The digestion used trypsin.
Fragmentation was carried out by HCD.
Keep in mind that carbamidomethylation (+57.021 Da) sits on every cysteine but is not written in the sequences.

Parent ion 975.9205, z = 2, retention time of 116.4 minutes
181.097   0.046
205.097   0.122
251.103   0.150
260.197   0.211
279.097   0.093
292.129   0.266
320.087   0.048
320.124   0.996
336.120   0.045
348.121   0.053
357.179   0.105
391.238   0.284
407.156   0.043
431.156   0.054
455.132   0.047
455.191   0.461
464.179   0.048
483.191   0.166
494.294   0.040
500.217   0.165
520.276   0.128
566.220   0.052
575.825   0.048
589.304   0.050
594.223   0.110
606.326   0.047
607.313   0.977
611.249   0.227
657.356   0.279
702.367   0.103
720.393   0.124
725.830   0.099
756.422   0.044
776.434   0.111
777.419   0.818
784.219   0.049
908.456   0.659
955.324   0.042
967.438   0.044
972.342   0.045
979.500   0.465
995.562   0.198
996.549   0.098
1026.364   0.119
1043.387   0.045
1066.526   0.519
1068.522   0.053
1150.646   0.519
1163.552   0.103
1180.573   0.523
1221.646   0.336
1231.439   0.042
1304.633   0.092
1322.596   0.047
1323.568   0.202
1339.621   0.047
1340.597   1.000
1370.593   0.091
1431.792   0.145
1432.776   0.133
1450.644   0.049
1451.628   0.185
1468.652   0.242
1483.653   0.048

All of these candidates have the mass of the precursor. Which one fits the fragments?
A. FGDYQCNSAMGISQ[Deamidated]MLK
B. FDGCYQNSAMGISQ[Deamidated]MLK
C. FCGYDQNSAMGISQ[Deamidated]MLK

A, FGDYQCNSAMGISQ[Deamidated]MLK. Matching the b and y ions to the spectrum gives 19 for A, 14 for B and 13 for C.

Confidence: 99%
Matched peaks:
260.197  y2
391.238  y3
520.276  y4
607.313  y5
720.393  y6
777.419  y7
908.456  y8
979.500  y9
1066.526  y10
1180.573  y11
1340.597  y12
1468.652  y13
205.097  b2
320.124  b3
483.191  b4
611.249  b5
972.342  b8
1043.387  b9
1231.439  b11
589.304  y5-H2O
1163.552  y11-NH3
1322.596  y12-H2O
1323.568  y12-NH3
1450.644  y13-H2O
1451.628  y13-NH3
725.830  y13-H2O++
594.223  b5-NH3
955.324  b8-NH3
1026.364  b9-NH3
292.129  a3
455.191  a4
251.103  internal DY-CO
279.097  internal DY
336.120  internal GDY
348.121  internal SQ[Deamidated]M
407.156  internal DYQ
464.179  internal GDYQ